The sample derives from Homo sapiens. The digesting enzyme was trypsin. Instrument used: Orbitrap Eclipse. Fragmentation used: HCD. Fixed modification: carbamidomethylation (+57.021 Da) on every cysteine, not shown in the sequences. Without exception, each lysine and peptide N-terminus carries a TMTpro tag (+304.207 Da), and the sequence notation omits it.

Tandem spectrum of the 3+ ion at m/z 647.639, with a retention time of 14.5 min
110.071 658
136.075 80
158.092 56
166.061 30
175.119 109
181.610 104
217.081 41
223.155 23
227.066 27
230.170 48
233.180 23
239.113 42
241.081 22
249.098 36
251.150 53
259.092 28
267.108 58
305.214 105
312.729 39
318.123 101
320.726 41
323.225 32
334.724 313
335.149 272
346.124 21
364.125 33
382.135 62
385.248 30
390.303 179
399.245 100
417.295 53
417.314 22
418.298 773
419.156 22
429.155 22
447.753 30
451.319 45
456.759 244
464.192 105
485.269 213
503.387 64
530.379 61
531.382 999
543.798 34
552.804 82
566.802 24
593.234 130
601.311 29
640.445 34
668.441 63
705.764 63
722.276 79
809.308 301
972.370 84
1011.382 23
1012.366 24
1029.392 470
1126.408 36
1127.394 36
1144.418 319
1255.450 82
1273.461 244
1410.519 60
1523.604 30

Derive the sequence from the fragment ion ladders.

With m/z 647.639 and charge 3+, the precursor has a neutral mass of 1939.895 Da.

y ions read from the C-terminal end; the starting point is water plus a proton (19.018):
y1 175.119: +156.101 = R
y2 335.149: +160.030 = C(+57.02)
y3 464.192: +129.043 = E
y4 593.234: +129.042 = E
y5 722.276: +129.042 = E
y6 809.308: +87.032 = S
y7 972.370: +163.062 = Y
y8 1029.392: +57.022 = G
y9 1144.418: +115.026 = D
y10 1273.461: +129.043 = E
y11 1410.519: +137.058 = H
y12 1523.604: +113.085 = L/I
Beyond the last y ion, up to the whole peptide (MH+): 417.30 = L/I with the terminal +304.21

b ladder, starting at 1.007 for a proton, read from the N-terminus:
b1 418.298: +417.291 = L/I with the terminal +304.21
b2 531.382: +113.084 = L/I
b3 668.441: +137.059 = H

IIHEDGYSEEECR, calculated mass 1939.891 Da, is the peptide that was matched. Note that the steps do not separate L from I.

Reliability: 99%
Explained peaks: y1 +R at 175.12, y2 +C at 335.15, y3 +E at 464.19, y4 +E at 593.23, y5 +E at 722.28, y6 +S at 809.31, y7 +Y at 972.37, y8 +G at 1029.39, y9 +D at 1144.42, y10 +E at 1273.46, y11 +H at 1410.52, y11(2+) at 705.76, y12 +I at 1523.60, b1 +I at 418.30, b2 +I at 531.38, b3 +H at 668.44, b3(2+) at 334.72, b4(2+) +E at 399.25, b5(2+) +D at 456.76, b6(2+) +G at 485.27, b7(2+) +Y at 566.80, y1-NH3 at 158.09, y2-NH3 at 318.12, y8-H2O at 1011.38, y8-NH3 at 1012.37, y9-H2O at 1126.41, y9-NH3 at 1127.39, y10-H2O at 1255.45, b5-H2O(2+) at 447.75, b8-H2O(2+) at 601.31, a1 at 390.30, a2 at 503.39, a3 at 640.45, int SE at 217.08, int IH-CO at 223.16, int HE-CO at 239.11, int EE-H2O at 241.08, int HE-H2O at 249.10, int IH at 251.15, int EE at 259.09, int HE at 267.11, int SEE at 346.12, int HED-H2O at 364.13, int HED at 382.14, imm. H at 110.07, imm. Y at 136.08, cleaved tag at 305.21